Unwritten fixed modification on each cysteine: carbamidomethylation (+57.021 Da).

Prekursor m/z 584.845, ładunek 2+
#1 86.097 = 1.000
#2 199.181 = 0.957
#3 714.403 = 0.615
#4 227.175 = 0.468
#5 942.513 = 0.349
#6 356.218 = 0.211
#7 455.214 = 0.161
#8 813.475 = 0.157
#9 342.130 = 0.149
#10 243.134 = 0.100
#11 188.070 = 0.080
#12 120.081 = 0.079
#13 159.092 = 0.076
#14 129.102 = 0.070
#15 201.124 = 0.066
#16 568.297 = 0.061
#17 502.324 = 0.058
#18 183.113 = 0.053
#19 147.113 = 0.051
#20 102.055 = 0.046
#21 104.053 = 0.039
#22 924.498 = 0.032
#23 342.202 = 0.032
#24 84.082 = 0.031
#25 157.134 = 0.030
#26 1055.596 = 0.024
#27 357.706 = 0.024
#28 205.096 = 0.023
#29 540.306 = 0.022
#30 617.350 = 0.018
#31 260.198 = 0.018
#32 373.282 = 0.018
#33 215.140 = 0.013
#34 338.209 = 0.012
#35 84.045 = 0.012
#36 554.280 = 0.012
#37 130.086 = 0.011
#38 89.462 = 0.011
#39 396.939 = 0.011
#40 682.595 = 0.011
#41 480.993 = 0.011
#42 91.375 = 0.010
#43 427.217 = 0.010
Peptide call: LLEVPDELLK
Probability correct: 99%
Other possibilities: -
Modified residues: none
Elemental formula: C54H93N11O17
Theoretical neutral mass: 1167.6751 Da
Cleavages seen: 9 of 9
Peak labels: 147.113 is y1; 260.198 is y2; 373.282 is y3; 502.324 is y4; 617.350 is y5; 714.403 is y6; 357.706 is y6 2+; 813.475 is y7; 942.513 is y8; 1055.596 is y9; 227.175 is b2; 356.218 is b3; 129.102 is y1-H2O; 130.086 is y1-NH3; 924.498 is y8-H2O; 338.209 is b3-H2O; 199.181 is a2; 215.140 is internal LE-CO; 243.134 is internal LE; 342.130 is internal PDE; 342.202 is internal LEV; 455.214 is internal PDEL; 568.297 is internal PDELL; 84.045 is imm E-H2O; 84.082 is imm K-NH3; 86.097 is imm L/I; 102.055 is imm E

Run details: The sample was obtained from Nitrososphaera viennensis EN76. The sample: strain: EN76; material: cells; treatment: copper limitation (TETA chelator); time: 13 days; extract: TRIzol protein extract. Cleavage enzyme: trypsin. Acquisition instrument: Q Exactive Plus. Peaks come from MaxQuant's processed lists, in which most multiply charged fragments are given as 1+.